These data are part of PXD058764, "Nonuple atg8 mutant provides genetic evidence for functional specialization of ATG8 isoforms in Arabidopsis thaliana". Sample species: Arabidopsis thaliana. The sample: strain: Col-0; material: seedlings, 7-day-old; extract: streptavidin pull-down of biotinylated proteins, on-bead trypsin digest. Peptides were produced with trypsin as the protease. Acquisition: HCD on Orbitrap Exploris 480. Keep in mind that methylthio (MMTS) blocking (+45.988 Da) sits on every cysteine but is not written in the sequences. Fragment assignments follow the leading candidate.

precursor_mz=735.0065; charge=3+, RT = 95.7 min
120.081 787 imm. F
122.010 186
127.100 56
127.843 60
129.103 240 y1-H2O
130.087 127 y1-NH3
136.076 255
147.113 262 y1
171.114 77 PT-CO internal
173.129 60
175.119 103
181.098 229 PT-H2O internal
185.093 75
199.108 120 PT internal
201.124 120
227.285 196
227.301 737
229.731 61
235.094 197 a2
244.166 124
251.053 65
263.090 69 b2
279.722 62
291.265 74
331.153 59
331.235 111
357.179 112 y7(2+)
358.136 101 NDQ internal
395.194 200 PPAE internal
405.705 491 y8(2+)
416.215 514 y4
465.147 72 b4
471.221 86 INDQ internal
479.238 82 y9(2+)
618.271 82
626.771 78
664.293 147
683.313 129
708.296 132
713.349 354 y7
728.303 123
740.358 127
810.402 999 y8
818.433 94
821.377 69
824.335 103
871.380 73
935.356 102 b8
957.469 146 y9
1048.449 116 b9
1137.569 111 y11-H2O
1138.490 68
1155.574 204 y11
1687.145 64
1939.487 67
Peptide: LCSDINDQLPTFPPAEPGDK - good
PTMs: only the fixed ones
Formula: C95H147N23O33S2
Calculated monoisotopic mass: 2201.9973 Da
Explained intensity: 61%
Bond coverage: 9 of 19
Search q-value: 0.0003
Residues the ladder does not order: L1-C2, S3-D4, I5-Q8, P10-T11, P14-E16, P17-D19